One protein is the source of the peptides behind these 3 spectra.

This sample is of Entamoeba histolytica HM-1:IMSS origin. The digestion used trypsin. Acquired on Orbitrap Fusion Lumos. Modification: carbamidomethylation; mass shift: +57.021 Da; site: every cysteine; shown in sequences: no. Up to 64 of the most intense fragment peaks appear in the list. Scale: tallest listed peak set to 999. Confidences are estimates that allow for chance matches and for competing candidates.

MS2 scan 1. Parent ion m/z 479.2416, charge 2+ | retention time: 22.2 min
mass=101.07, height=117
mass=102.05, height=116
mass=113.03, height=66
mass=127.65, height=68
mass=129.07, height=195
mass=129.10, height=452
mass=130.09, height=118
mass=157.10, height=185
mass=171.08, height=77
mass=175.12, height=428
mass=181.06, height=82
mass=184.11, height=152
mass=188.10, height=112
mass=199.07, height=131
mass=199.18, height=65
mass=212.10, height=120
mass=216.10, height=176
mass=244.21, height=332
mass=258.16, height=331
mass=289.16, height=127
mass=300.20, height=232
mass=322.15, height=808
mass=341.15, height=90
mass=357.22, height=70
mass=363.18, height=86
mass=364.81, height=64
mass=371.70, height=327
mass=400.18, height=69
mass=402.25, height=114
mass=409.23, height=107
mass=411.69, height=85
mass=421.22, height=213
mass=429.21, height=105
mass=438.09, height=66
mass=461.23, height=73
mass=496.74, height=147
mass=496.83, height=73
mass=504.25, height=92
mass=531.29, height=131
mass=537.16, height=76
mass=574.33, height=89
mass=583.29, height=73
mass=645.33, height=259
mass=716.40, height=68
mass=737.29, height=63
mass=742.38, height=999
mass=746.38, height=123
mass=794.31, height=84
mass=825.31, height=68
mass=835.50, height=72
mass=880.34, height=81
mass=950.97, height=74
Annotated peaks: 175.12 -> y1; 289.16 -> y2; 402.25 -> y3; 531.29 -> y4; 645.33 -> y5; 742.38 -> y6; 371.70 -> y6^2; 216.10 -> b2; 363.18 -> y6-NH3^2; 199.07 -> b2-NH3; 188.10 -> a2; 341.15 -> PNE internal; 102.05 -> imm E
Possible sequences:
#1 TNPNELNR (firm)

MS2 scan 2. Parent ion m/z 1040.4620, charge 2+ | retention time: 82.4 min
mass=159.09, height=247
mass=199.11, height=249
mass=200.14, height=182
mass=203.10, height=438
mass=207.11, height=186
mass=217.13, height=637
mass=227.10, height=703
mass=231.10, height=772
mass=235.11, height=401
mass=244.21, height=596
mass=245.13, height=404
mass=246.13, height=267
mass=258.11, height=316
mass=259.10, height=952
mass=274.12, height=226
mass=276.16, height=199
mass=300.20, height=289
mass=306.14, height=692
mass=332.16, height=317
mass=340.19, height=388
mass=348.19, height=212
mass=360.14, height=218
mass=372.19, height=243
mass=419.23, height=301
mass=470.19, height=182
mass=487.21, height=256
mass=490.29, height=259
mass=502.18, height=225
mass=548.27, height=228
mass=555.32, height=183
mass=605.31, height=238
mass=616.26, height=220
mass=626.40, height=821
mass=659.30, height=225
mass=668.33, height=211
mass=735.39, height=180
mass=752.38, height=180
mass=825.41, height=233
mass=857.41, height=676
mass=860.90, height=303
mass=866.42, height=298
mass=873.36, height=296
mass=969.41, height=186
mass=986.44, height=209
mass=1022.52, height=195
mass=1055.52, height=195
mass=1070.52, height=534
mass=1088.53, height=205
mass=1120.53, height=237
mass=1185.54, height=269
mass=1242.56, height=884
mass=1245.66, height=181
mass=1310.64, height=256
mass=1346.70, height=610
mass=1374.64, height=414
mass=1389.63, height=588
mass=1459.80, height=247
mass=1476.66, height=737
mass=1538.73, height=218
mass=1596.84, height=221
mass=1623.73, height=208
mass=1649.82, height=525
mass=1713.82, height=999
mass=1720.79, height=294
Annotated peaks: 276.16 -> y2; 490.29 -> y4; 605.31 -> y5; 752.38 -> y6; 866.42 -> y7; 1070.52 -> y9; 1185.54 -> y10; 1242.56 -> y11; 1389.63 -> y12; 1476.66 -> y13; 1623.73 -> y14; 1720.79 -> y15; 860.90 -> y15^2; 231.10 -> b2; 360.14 -> b3; 203.10 -> a2; 332.16 -> PFS internal
Possible sequences:
#1 TEEPFSFGDGFNFDTIEK (firm)

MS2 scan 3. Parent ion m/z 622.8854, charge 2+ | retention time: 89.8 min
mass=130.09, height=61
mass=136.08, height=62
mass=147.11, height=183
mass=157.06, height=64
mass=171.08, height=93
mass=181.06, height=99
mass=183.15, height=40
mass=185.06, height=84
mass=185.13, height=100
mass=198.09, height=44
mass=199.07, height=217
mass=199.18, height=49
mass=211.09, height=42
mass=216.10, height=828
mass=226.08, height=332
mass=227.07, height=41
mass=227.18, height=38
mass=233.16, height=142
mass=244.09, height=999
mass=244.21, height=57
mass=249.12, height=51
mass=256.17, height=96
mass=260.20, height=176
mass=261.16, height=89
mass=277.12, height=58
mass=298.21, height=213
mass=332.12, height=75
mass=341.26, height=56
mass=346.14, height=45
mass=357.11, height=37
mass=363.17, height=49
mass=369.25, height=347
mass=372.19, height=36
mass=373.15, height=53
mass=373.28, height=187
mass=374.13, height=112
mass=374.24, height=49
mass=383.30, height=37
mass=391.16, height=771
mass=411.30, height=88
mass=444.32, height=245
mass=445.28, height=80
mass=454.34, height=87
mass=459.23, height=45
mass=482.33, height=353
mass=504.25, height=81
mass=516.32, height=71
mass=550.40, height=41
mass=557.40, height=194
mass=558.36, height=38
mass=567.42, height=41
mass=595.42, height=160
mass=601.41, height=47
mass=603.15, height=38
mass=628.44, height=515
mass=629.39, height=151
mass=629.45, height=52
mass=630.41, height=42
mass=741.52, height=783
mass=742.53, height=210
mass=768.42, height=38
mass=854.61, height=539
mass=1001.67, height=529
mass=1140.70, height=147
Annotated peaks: 147.11 -> y1; 260.20 -> y2; 373.28 -> y3; 444.32 -> y4; 557.40 -> y5; 628.44 -> y6; 741.52 -> y7; 854.61 -> y8; 1001.67 -> y9; 244.09 -> b2; 391.16 -> b3; 504.25 -> b4; 130.09 -> y1-NH3; 226.08 -> b2-H2O; 227.07 -> b2-NH3; 373.15 -> b3-H2O; 374.13 -> b3-NH3; 216.10 -> a2; 363.17 -> a3; 185.13 -> LA internal; 199.18 -> LL-CO internal; 227.18 -> LL internal; 233.16 -> FL-CO internal; 249.12 -> EF-CO internal; 256.17 -> ALA internal; 261.16 -> FL internal; 277.12 -> EF internal; 298.21 -> LLA internal; 369.25 -> LALA internal; 374.24 -> FLL internal; 411.30 -> LLAL internal; 445.28 -> FLLA internal
Possible sequences:
#1 NEFLLALALLK (firm)

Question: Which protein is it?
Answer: EH domain-containing protein (EHI_010300, C4LYS7).

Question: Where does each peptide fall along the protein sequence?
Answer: TNPNELNR (156-163), NEFLLALALLK (164-174), TEEPFSFGDGFNFDTIEK (419-436).

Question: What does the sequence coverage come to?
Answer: Of the 653 residues in the protein, the peptides cover 37, or 6%.